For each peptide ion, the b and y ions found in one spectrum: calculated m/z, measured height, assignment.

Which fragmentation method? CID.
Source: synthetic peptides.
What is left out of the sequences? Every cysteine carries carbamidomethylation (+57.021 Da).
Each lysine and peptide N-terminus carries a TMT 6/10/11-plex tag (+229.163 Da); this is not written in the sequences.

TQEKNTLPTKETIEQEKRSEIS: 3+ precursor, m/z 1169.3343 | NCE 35
• 1117.126 → 100 "y(15) 2+"
• 1086.646 → 35 "b(13) 2+"
• 1273.752 → 35 "b(7)"
• 948.568 → 31 "y(6)"
• 979.580 → 28 "b(11) 2+"
• 1059.620 → 28 "b(5)"
• 1677.886 → 19 "y(12)"
• 1077.610 → 17 "y(7)"
• 1281.213 → 17 "y(18) 2+"
• 1548.843 → 17 "y(11)"
• 1030.104 → 15 "b(12) 2+"
• 1205.669 → 15 "y(8)"
• 774.925 → 13 "y(11) 2+"
• 945.577 → 13 "b(4)"
• 1279.718 → 13 "b(16) 2+"
• 1459.842 → 13 "y(19) 2+"
• 1644.434 → 13 "b(20) 2+"
• 637.379 → 11 "b(7) 2+"
• 1224.192 → 11 "y(17) 2+"
• 1334.711 → 11 "y(9)"
• 474.787 → 9 "y(6) 2+"
• 588.319 → 9 "b(3)"
• 603.338 → 9 "y(8) 2+"
• 1151.167 → 9 "b(14) 2+"
• 580.837 → 7 "b(6) 2+"
• 915.059 → 7 "b(10) 2+"
• 1215.196 → 7 "b(15) 2+"
• 1447.795 → 7 "y(10)"
• 1588.392 → 7 "y(21) 2+"
• 1018.075 → 6 "y(13) 2+"
• 1068.599 → 6 "y(14) 2+"
• 1458.347 → 6 "b(17) 2+"
• 530.314 → 4 "b(5) 2+"
• 591.310 → 4 "y(5)"
• 1471.852 → 4 "b(9)"
• 1579.913 → 4 "b(19) 2+"
• 1958.153 → 4 "b(11)"
• 459.276 → 2 "b(2)"
• 667.859 → 2 "y(9) 2+"
• 685.906 → 2 "b(8) 2+"
• 839.446 → 2 "y(12) 2+"
• 1370.804 → 2 "b(8)"
• 1524.363 → 2 "y(20) 2+"

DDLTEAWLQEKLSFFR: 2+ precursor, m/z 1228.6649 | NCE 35
• 1056.570 → 100 "y(15) 2+"
• 999.057 → 77 "y(14) 2+"
• 1396.815 → 48 "y(9)"
• 1283.731 → 43 "y(8)"
• 1026.630 → 39 "y(6)"
• 1173.599 → 36 "b(8)"
• 1653.931 → 36 "y(11)"
• 803.398 → 35 "b(5)"
• 1060.515 → 34 "b(7)"
• 1155.672 → 32 "y(7)"
• 874.436 → 31 "b(6)"
• 1430.700 → 28 "b(10)"
• 1582.894 → 28 "y(10)"
• 460.224 → 25 "b(2)"
• 1141.609 → 20 "b(15) 2+"
• 951.025 → 19 "b(12) 2+"
• 669.372 → 16 "y(5)"
• 1068.075 → 16 "b(14) 2+"
• 1997.106 → 15 "y(14)"
• 827.469 → 12 "y(11) 2+"
• 1301.657 → 12 "b(9)"
• 942.514 → 11 "y(13) 2+"
• 573.308 → 10 "b(3)"
• 674.356 → 10 "b(4)"
• 1782.974 → 9 "y(12)"
• 642.369 → 8 "y(8) 2+"
• 1884.022 → 7 "y(13)"
• 556.288 → 6 "y(4)"
• 1787.958 → 5 "b(11)"
• 469.256 → 3 "y(3)"
• 994.541 → 3 "b(13) 2+"
• 345.197 → 2 "b(1)"
• 698.911 → 2 "y(9) 2+"
• 791.951 → 2 "y(10) 2+"
• 1988.074 → 2 "b(13)"

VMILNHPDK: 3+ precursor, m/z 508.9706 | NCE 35
• 588.355 → 100 "y(3)"
• 469.278 → 52 "b(6) 2+"
• 800.490 → 48 "b(5)"
• 294.681 → 43 "y(3) 2+"
• 376.276 → 21 "y(1)"
• 491.303 → 15 "y(2)"
• 460.279 → 14 "b(2)"
• 686.447 → 12 "b(4)"
• 363.211 → 10 "y(4) 2+"
• 573.363 → 7 "b(3)"
• 937.549 → 7 "b(6)"
• 420.232 → 3 "y(5) 2+"
• 575.318 → 3 "b(8) 2+"
• 329.239 → 1 "b(1)"
• 476.774 → 1 "y(6) 2+"
• 598.837 → 1 "y(8) 2+"

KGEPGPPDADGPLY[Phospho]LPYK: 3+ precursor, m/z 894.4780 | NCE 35
• 711.885 → 100 "b(10) 2+"
• 845.464 → 65 "b(13) 2+"
• 636.392 → 54 "y(3)"
• 618.853 → 52 "b(8) 2+"
• 773.492 → 44 "b(3)"
• 1259.664 → 43 "y(8)"
• 376.276 → 35 "y(1)"
• 966.979 → 34 "b(14) 2+"
• 1023.521 → 33 "b(15) 2+"
• 749.476 → 24 "y(4)"
• 877.934 → 21 "y(13) 2+"
• 954.971 → 18 "y(15) 2+"
• 740.396 → 15 "b(11) 2+"
• 927.566 → 14 "b(5)"
• 1202.642 → 13 "y(7)"
• 1445.728 → 13 "y(10)"
• 512.813 → 12 "b(6) 2+"
• 1422.763 → 11 "b(10)"
• 829.407 → 10 "y(12) 2+"
• 464.287 → 9 "b(5) 2+"
• 587.428 → 9 "b(1)"
• 601.825 → 9 "y(7) 2+"
• 654.372 → 9 "b(9) 2+"
• 870.545 → 9 "b(4)"
• 387.250 → 8 "b(3) 2+"
• 539.339 → 8 "y(2)"
• 780.881 → 8 "y(11) 2+"
• 788.922 → 8 "b(12) 2+"
• 992.506 → 8 "y(5)"
• 1153.579 → 8 "b(17) 2+"
• 644.450 → 7 "b(2)"
• 1024.619 → 7 "b(6)"
• 1236.699 → 6 "b(8)"
• 630.336 → 4 "y(8) 2+"
• 1072.047 → 4 "b(16) 2+"
• 1374.691 → 4 "y(9)"
• 1479.784 → 4 "b(11)"
• 435.776 → 3 "b(4) 2+"
• 723.368 → 3 "y(10) 2+"
• 1019.492 → 3 "y(16) 2+"
• 1048.003 → 3 "y(17) 2+"
• 1105.590 → 3 "y(6)"
• 375.242 → 2 "y(4) 2+"
• 553.298 → 2 "y(6) 2+"
• 561.340 → 2 "b(7) 2+"
• 906.445 → 2 "y(14) 2+"
• 1121.672 → 2 "b(7)"
• 1307.736 → 2 "b(9)"
• 270.173 → 1 "y(2) 2+"
• 322.728 → 1 "b(2) 2+"
• 1560.755 → 1 "y(11)"
• 1908.935 → 1 "y(15)"

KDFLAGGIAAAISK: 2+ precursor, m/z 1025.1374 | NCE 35
• 702.455 → 100 "b(2)"
• 1347.820 → 51 "y(12)"
• 463.308 → 30 "y(2)"
• 1087.667 → 29 "y(10)"
• 962.608 → 28 "b(4)"
• 666.408 → 25 "b(9) 2+"
• 789.503 → 25 "y(6)"
• 1033.645 → 25 "b(5)"
• 1473.883 → 24 "b(11)"
• 1260.772 → 23 "b(8)"
• 1402.846 → 23 "b(10)"
• 1586.967 → 23 "b(12)"
• 737.445 → 21 "b(11) 2+"
• 1331.809 → 21 "b(9)"
• 647.429 → 19 "y(4)"
• 849.523 → 19 "b(3)"
• 576.392 → 17 "y(3)"
• 587.428 → 17 "b(1)"
• 630.889 → 17 "b(8) 2+"
• 718.466 → 17 "y(5)"
• 1462.847 → 17 "y(13)"
• 1147.688 → 16 "b(7)"
• 1200.751 → 13 "y(11)"
• 1090.666 → 11 "b(6)"
• 959.609 → 10 "y(8)"
• 574.347 → 9 "b(7) 2+"
• 376.276 → 7 "y(1)"
• 902.587 → 7 "y(7)"
• 1673.999 → 6 "b(13)"
• 793.987 → 2 "b(12) 2+"
• 837.503 → 2 "b(13) 2+"

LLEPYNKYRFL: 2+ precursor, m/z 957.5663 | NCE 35
• 1329.752 → 100 "y(8)"
• 585.381 → 52 "b(3)"
• 665.379 → 40 "y(8) 2+"
• 818.485 → 31 "b(9) 2+"
• 343.254 → 27 "b(1)"
• 1458.794 → 26 "y(9)"
• 1571.878 → 23 "y(10)"
• 456.338 → 22 "b(2)"
• 892.019 → 12 "b(10) 2+"
• 786.443 → 8 "y(10) 2+"
• 1069.636 → 8 "y(6)"
• 729.901 → 6 "y(9) 2+"
• 1232.699 → 6 "y(7)"
• 845.497 → 4 "b(5)"
• 435.271 → 3 "y(3)"
• 598.335 → 3 "y(4)"
• 682.434 → 3 "b(4)"
• 535.321 → 2 "y(6) 2+"
• 616.853 → 2 "y(7) 2+"
• 740.434 → 2 "b(8) 2+"
• 1316.798 → 2 "b(7)"
• 1479.861 → 2 "b(8)"

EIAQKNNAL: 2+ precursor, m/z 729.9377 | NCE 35
• 628.872 → 100 "b(7) 2+"
• 664.390 → 97 "b(8) 2+"
• 987.578 → 46 "y(7)"
• 571.850 → 40 "b(6) 2+"
• 359.213 → 39 "b(1)"
• 1100.662 → 33 "y(8)"
• 514.829 → 31 "b(5) 2+"
• 472.297 → 29 "b(2)"
• 543.334 → 24 "b(3)"
• 788.483 → 22 "y(5)"
• 671.393 → 20 "b(4)"
• 916.541 → 20 "y(6)"
• 1028.651 → 5 "b(5)"
• 1142.693 → 3 "b(6)"

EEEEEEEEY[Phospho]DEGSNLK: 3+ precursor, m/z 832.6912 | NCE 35
• 376.276 → 100 "y(1)"
• 747.456 → 72 "y(5)"
• 875.383 → 59 "b(5)"
• 489.360 → 54 "y(2)"
• 1004.426 → 39 "b(6)"
• 1133.468 → 39 "b(7)"
• 603.403 → 37 "y(3)"
• 690.435 → 35 "y(4)"
• 1262.511 → 30 "b(8)"
• 746.341 → 28 "b(4)"
• 1505.541 → 24 "b(9)"
• 876.499 → 22 "y(6)"
• 488.255 → 20 "b(2)"
• 617.298 → 17 "b(3)"
• 617.781 → 15 "y(8) 2+"
• 991.526 → 15 "y(7)"
• 359.213 → 11 "b(1)"
• 345.721 → 9 "y(4) 2+"
• 682.303 → 9 "y(9) 2+"
• 1069.430 → 9 "y(15) 2+"
• 1234.555 → 7 "y(8)"
• 1620.568 → 7 "b(10)"
• 374.232 → 4 "y(5) 2+"
• 496.267 → 4 "y(7) 2+"
• 1363.598 → 4 "y(9)"
• 1621.683 → 4 "y(11)"
• 302.205 → 2 "y(3) 2+"
• 1492.641 → 2 "y(10)"

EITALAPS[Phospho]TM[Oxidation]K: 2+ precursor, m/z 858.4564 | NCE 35
• 828.503 → 100 "b(6)"
• 757.466 → 45 "b(5)"
• 791.357 → 25 "y(4)"
• 376.276 → 24 "y(1)"
• 888.410 → 22 "y(5)"
• 644.382 → 16 "b(4)"
• 624.359 → 15 "y(3)"
• 959.447 → 10 "y(6)"
• 472.297 → 9 "b(2)"
• 573.345 → 8 "b(3)"
• 359.213 → 7 "b(1)"
• 1340.637 → 7 "b(10)"
• 1244.616 → 6 "y(9)"
• 1072.531 → 4 "y(7)"
• 1143.568 → 4 "y(8)"
• 444.709 → 3 "y(5) 2+"
• 679.354 → 3 "y(10) 2+"
• 1357.700 → 3 "y(10)"
• 523.311 → 2 "y(2)"
• 572.288 → 2 "y(8) 2+"

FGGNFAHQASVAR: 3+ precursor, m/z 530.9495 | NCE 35
• 823.430 → 100 "b(6)"
• 631.352 → 99 "y(6)"
• 503.294 → 85 "y(5)"
• 480.748 → 60 "b(7) 2+"
• 384.709 → 57 "y(7) 2+"
• 544.777 → 57 "b(8) 2+"
• 768.411 → 50 "y(7)"
• 605.324 → 47 "b(4)"
• 752.393 → 36 "b(5)"
• 580.296 → 27 "b(9) 2+"
• 432.257 → 24 "y(4)"
• 708.865 → 16 "b(12) 2+"
• 377.239 → 10 "b(1)"
• 493.762 → 8 "y(9) 2+"
• 623.812 → 8 "b(10) 2+"
• 175.119 → 7 "y(1)"
• 839.448 → 6 "y(8)"
• 420.228 → 5 "y(8) 2+"
• 607.805 → 5 "y(12) 2+"
• 345.224 → 4 "y(3)"
• 491.282 → 4 "b(3)"
• 960.489 → 4 "b(7)"
• 246.156 → 3 "y(2)"
• 673.346 → 3 "b(11) 2+"
• 434.260 → 2 "b(2)"

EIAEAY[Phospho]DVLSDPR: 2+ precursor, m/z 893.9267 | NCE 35
• 1515.682 → 100 "b(11)"
• 272.172 → 33 "y(2)"
• 1101.470 → 14 "b(7)"
• 686.383 → 13 "y(6)"
• 1313.623 → 12 "b(9)"
• 1200.539 → 10 "b(8)"
• 543.334 → 9 "b(3)"
• 672.377 → 9 "b(4)"
• 472.297 → 8 "b(2)"
• 1315.557 → 8 "y(11)"
• 1044.440 → 6 "y(8)"
• 359.213 → 5 "b(1)"
• 587.315 → 5 "y(5)"
• 658.282 → 5 "y(11) 2+"
• 714.824 → 5 "y(12) 2+"
• 743.414 → 5 "b(5)"
• 801.410 → 5 "y(7)"
• 1115.477 → 5 "y(9)"
• 986.443 → 4 "b(6)"
• 1428.641 → 4 "y(12)"
• 1612.734 → 4 "b(12)"
• 474.231 → 3 "y(4)"
• 343.695 → 2 "y(6) 2+"
• 558.242 → 2 "y(9) 2+"
• 622.763 → 2 "y(10) 2+"
• 1244.520 → 2 "y(10)"